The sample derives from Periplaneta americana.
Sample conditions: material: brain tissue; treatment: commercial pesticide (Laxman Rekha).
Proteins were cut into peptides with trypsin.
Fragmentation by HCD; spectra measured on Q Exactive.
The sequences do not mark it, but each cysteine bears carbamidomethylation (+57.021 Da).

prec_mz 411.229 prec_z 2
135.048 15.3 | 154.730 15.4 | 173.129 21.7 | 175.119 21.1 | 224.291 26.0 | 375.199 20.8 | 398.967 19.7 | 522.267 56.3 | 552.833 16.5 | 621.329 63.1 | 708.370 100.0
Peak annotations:
173.129: a2+
175.119: y1+
375.199: y3+
522.267: y4+
708.370: y6+
Best match: ISVFAER [confident]
Formula: C37H60N10O11 | Monoisotopic mass: 820.4443 Da | Intensity explained: 58% | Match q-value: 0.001 | Observed mass: 820.443 Da | Stretches of unproven order: S2-V3, A5-E6